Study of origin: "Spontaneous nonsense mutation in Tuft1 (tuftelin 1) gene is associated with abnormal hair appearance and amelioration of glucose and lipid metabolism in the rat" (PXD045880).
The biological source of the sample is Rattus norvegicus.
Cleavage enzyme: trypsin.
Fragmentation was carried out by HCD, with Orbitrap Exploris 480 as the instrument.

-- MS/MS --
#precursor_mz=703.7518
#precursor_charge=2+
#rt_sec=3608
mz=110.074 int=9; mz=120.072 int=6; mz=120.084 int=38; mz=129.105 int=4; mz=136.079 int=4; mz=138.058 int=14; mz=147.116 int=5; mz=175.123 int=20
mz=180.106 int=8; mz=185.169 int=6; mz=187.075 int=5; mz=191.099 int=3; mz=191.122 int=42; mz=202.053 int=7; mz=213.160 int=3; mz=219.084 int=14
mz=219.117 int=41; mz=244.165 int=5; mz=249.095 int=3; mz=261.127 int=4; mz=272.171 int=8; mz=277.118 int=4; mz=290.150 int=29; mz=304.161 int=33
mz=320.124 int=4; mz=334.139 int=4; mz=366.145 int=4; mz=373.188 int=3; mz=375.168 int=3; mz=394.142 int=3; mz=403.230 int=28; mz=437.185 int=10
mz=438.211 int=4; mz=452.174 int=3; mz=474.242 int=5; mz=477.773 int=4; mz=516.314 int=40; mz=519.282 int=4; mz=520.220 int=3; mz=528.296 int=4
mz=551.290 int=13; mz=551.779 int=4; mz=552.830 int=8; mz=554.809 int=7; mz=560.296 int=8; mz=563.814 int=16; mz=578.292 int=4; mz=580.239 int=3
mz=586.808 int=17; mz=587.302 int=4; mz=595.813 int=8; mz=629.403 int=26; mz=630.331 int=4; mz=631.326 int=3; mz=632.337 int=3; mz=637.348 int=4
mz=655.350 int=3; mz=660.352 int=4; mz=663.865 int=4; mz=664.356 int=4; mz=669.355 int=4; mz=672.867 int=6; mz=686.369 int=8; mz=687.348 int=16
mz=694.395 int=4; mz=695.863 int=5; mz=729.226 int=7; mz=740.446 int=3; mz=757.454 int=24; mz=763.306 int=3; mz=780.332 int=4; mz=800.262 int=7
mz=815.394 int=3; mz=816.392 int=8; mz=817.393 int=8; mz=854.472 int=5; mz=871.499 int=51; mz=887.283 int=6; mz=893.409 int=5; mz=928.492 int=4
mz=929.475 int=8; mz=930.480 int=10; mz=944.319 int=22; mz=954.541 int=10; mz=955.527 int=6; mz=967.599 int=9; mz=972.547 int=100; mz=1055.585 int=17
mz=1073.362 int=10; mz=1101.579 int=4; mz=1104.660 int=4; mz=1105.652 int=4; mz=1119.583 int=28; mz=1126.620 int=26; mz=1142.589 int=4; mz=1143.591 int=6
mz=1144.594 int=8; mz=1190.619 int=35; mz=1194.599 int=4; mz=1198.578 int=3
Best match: EGFEGSAC[Methylthio]QC[Methylthio]QR, 0.90
Share of listed intensity explained: 5%; Bonds covered: 6 of 11; Stretches of unproven order: E1-F3, G5-S6, C10-R12
Fragment ions: [(334.139, "b3"), (452.174, "y3"), (580.239, "y4"), (729.226, "y5"), (800.262, "y6"), (944.319, "y8"), (1073.362, "y9")]